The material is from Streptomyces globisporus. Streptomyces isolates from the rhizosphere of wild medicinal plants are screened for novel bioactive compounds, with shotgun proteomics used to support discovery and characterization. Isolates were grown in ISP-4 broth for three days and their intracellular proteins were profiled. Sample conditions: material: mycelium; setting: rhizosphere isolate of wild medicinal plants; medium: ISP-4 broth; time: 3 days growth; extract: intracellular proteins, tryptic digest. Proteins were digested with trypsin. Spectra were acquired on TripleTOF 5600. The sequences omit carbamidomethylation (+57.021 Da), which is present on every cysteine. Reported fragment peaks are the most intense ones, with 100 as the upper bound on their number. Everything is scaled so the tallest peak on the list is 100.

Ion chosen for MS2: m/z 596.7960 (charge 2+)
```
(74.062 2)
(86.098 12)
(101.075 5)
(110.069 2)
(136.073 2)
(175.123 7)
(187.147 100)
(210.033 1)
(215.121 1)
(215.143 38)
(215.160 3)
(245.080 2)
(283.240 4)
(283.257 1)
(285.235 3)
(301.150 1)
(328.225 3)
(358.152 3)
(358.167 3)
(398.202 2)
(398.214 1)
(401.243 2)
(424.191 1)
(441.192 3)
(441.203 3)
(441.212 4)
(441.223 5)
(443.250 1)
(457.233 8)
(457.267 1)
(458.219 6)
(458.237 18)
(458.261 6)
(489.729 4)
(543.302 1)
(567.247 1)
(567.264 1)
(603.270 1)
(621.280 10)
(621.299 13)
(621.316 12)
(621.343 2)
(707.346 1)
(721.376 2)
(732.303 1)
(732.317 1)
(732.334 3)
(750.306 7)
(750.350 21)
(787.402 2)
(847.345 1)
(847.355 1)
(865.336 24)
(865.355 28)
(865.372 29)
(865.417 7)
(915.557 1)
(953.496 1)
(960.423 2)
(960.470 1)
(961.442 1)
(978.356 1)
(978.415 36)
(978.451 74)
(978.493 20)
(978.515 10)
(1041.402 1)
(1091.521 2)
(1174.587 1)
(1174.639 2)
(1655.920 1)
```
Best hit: TILDEYPGER (99%)
Chemical formula: C52H81N13O19
Peaks accounted for: 86.098 (L/I immonium), 136.073 (Y immonium), 187.147 (a2), 215.143 (b2), 328.225 (b3), 424.191 (y7-H2O²⁺), 441.212 (y4-NH3), 443.250 (b4), 458.237 (y4), 489.729 (y8²⁺), 621.299 (y5), 732.334 (y6-H2O), 750.350 (y6), 847.355 (y7-H2O), 865.372 (y7), 961.442 (y8-NH3), 978.451 (y8), 1091.521 (y9)